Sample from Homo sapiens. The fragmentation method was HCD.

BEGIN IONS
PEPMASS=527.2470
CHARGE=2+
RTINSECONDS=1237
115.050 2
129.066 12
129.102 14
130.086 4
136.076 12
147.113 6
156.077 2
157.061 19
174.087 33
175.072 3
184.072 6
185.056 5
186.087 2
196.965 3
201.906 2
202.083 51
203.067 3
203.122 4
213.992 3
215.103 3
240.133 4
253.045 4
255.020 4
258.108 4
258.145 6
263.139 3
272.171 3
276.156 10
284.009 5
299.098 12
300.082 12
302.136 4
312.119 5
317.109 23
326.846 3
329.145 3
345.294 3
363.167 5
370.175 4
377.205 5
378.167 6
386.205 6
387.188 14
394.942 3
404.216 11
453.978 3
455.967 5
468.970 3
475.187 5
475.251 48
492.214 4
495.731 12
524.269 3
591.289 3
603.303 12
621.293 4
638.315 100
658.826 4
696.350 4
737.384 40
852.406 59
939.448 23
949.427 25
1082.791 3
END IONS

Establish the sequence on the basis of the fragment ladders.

The precursor at m/z 527.2470, charge 2+, has a neutral mass of 1052.479 Da.

y series read C-terminus first; origin at water plus a proton (19.018):
y1 147.113: +128.095 = K
y2 276.156: +129.043 = E
y3 404.216: +128.060 = Q
y4 475.251: +71.035 = A
y5 638.315: +163.064 = Y
y6 737.384: +99.069 = V
y7 852.406: +115.022 = D
y8 939.448: +87.042 = S
Subtract the last y ion from the whole peptide (MH+): 114.04 = N

b series, N-terminal residue first, counted from a proton (1.007):
b2 202.083: +201.076 = a gap that could be N + S
b3 317.109: +115.026 = D

Match = NSDVYAQEK, mass (calc.) = 1052.477 Da.

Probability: 99%
Ion assignments: y1-H2O 129.10; y1-NH3 130.09; imm(Y) 136.08; y1 147.11; a2 174.09; int. SD-CO 175.07; b2-H2O 184.07; b2-NH3 185.06; b2 202.08; int. SD 203.07; int. DV 215.10; int. QE 258.11; y2-H2O 258.15; int. VY 263.14; y2 276.16; b3-H2O 299.10; b3-NH3 300.08; int. SDV 302.14; b3 317.11; int. AQE 329.15; int. YAQ 363.17; int. DVY 378.17; y3-H2O 386.21; y3-NH3 387.19; y3 404.22; y4 475.25; y5-NH3 621.29; y5 638.32; y6 737.38; y7 852.41; y8 939.45